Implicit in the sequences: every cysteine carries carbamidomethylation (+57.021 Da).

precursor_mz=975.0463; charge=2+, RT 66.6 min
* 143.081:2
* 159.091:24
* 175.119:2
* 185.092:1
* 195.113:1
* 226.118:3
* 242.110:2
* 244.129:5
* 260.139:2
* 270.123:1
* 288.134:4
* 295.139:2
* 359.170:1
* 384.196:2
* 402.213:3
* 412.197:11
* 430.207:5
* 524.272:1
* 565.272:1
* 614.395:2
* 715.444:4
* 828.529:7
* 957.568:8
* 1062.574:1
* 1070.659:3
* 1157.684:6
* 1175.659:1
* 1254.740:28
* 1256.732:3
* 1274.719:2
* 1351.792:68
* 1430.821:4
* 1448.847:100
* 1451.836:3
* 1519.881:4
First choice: [Carbamyl]-VTWAPPPSIELTNLLVR
Estimated probability: 0.85
Modifications: carbamylation on the N-terminus
Precursor error: -0.1 ppm
Explained intensity: 94%
Order not fixed by the main ion series: N13-V16
Fragment ions: 1448.847 = y13+ | 1351.792 = y12+ | 1254.740 = y11+ | 159.091 = Imm-W | 412.197 = b3-H2O+ | 957.568 = y8+ | 828.529 = y7+ | 1157.684 = y10+ | 244.129 = b2+ | 430.207 = b3+ | 1519.881 = y14+ | 288.134 = internal TW | 715.444 = y6+ | 1070.659 = y9+ | 402.213 = a3+ | 226.118 = b2-H2O+ | 175.119 = y1+ | 143.081 = b1+ | 260.139 = internal TW-CO | 614.395 = y5+ | 359.170 = internal TWA | 195.113 = internal PP | 185.092 = internal PS | 524.272 = internal PPSIE | 270.123 = internal TW-H2O

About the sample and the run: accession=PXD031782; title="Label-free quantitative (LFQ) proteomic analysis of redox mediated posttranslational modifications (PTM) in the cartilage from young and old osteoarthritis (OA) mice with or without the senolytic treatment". The sample was prepared from Mus musculus. Sample details: strain: C57BL/6; material: knee joint cartilage; health: osteoarthritis (anterior cruciate ligament transection). Protease used: trypsin. Data were collected on Q Exactive HF.